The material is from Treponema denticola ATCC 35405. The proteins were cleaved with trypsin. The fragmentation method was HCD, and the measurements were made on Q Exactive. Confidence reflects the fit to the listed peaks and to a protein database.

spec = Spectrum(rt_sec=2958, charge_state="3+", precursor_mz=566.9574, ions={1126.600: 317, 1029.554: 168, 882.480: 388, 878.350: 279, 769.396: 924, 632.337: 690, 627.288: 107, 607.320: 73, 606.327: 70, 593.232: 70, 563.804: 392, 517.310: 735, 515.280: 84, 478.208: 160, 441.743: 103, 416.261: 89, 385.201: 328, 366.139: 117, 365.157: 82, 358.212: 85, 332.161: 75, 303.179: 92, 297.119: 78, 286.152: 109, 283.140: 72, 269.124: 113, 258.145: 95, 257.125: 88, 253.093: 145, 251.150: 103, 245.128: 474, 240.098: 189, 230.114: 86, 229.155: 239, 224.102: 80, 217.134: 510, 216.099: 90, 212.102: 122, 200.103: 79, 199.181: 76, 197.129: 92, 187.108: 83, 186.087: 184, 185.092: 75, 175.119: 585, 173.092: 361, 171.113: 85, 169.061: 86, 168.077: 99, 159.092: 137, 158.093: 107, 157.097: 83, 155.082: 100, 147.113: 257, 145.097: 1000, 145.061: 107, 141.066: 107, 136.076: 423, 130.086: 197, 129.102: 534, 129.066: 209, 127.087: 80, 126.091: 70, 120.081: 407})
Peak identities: a2 (145.097), y6 (769.396), y4 (517.310), y5 (632.337), y1 (175.119), int PF-CO (217.134), int PF (245.128), Imm-F (120.081), y9^2+ (563.804), y7 (882.480), b2 (173.092), y6^2+ (385.201), y9 (1126.600), int GA (129.066), int QG (186.087), y8 (1029.554), int HD (253.093), y2-NH3 (286.152), y1-NH3 (158.093), int GS (145.061), y7^2+ (441.743), int LH (251.150), b2-H2O (155.082), y2 (303.179), int AGS (216.099), y3 (416.261), int AQG (257.125), int PFL (358.212), y8^2+ (515.280), int SP-CO (157.097), int AQ (200.103), int SP (185.092), int SPF (332.161), y10^2+ (607.320), b3-H2O (283.140)
Match: TAQGAGSPFLHDTLQR
Est. probability: 0.99
PTMs: none; Elemental formula: C73H115N23O24; Theoretical neutral mass: 1697.8485 Da; Mass error: +1.1 ppm; Measured neutral mass: 1697.850 Da